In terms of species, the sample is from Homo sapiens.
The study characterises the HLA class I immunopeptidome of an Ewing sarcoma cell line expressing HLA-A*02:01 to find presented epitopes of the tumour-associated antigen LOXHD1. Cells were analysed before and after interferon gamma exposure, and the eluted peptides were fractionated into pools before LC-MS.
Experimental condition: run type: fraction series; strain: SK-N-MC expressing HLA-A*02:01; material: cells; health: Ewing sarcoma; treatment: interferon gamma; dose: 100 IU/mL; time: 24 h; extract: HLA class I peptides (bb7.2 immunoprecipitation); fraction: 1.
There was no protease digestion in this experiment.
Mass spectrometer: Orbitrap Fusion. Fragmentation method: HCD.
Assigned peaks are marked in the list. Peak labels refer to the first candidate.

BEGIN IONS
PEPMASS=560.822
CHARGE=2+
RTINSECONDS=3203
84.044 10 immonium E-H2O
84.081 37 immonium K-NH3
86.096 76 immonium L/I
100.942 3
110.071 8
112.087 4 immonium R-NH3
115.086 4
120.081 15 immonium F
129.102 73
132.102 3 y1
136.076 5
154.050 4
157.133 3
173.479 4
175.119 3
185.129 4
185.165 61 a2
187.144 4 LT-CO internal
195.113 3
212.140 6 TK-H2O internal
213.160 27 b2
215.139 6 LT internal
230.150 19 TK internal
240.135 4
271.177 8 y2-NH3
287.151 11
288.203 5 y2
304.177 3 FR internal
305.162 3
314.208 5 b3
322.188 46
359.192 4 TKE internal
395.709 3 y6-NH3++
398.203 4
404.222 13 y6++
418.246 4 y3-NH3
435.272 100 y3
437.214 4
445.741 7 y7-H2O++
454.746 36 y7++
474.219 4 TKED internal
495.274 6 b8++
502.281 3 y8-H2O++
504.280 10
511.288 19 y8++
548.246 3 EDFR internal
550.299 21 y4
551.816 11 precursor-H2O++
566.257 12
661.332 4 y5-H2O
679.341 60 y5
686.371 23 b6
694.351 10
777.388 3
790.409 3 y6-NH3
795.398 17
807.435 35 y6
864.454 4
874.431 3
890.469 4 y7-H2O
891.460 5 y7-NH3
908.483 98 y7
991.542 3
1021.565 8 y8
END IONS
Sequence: VLTKEDFRL
Est. probability: 99%
Modifications: none; Calculated monoisotopic mass: 1119.6288 Da; Intensity explained: 75%; Backbone bonds with an ion: 8 of 8; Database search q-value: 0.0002; Source protein: Rab3 GTPase-activating protein catalytic subunit (RAB3GAP1, Q15042); Protein's organism: Homo sapiens